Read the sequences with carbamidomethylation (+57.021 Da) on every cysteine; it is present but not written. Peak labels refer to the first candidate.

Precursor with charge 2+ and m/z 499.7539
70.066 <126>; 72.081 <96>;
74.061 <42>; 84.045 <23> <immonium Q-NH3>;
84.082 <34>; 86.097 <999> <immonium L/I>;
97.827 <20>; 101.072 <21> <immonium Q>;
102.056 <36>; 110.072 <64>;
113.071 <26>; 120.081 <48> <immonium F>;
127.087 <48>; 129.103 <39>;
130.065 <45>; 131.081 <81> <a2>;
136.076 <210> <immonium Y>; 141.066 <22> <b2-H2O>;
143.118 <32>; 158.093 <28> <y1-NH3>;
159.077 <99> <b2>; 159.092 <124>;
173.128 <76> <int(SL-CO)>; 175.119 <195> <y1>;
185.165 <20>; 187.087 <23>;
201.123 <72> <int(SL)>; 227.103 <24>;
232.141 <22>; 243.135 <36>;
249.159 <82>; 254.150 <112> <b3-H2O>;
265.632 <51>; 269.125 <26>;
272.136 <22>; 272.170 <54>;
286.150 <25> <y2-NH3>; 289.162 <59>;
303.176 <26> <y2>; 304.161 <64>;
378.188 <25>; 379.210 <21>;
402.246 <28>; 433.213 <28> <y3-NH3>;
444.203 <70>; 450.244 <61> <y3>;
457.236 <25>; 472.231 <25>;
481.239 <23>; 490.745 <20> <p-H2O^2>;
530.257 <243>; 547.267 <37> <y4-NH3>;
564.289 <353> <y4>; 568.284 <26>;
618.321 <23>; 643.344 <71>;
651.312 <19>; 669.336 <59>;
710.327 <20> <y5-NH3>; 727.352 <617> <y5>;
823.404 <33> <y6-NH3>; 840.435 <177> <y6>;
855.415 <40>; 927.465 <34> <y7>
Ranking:
1) ASLYNFQR (prob. 0.99)
Elemental formula: C45H67N13O13
Theoretical neutral mass: 997.4981 Da
Precursor error: -4.9 ppm
Share of listed intensity explained: 64%
Backbone bonds with an ion: 7 of 7
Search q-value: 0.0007

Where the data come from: Organism(s): Pseudomonas aeruginosa BWHPSA046. Sample conditions: strain: PAO1; material: total cell lysate; extract: streptavidin enrichment of desthiobiotin-clicked proteins. Digestion protease: trypsin. For these measurements the instrument was Q Exactive Plus. These are deconvoluted peaks, so an ion of higher charge, the precursor included, can appear at its 1+ m/z.